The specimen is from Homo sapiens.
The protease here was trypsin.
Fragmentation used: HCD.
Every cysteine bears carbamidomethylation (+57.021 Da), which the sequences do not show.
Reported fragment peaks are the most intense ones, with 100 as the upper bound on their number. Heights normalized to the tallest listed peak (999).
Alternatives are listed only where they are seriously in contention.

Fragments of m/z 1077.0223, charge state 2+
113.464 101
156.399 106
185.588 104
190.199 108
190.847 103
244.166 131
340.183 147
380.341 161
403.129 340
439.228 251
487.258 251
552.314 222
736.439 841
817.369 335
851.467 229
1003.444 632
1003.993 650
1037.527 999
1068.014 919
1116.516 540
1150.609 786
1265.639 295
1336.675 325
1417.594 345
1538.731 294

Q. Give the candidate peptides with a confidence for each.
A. FPLEGASDADIGEN[Deamidated]ALLTYR (confidence 0.99)

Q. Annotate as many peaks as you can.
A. 439.228 -> y3, 552.314 -> y4, 736.439 -> y6, 851.467 -> y7, 1037.527 -> y9, 1150.609 -> y10, 1265.639 -> y11, 1336.675 -> y12, 1538.731 -> y14, 487.258 -> b4, 817.369 -> b8, 1003.444 -> b10, 1116.516 -> b11, 1417.594 -> b14, 1068.014 -> p-H2O^2

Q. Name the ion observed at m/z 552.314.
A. Assignment for m/z 552.314: y4, i.e. the last 4 residues (LTYR), charge 1+.

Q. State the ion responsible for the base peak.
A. The annotation at m/z 1037.527 is y9, which stands for the last 9 residues (GENALLTYR), charge 1+.

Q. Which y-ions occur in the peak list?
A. y3, y4, y6, y7, y9, y10, y11, y12 and y14.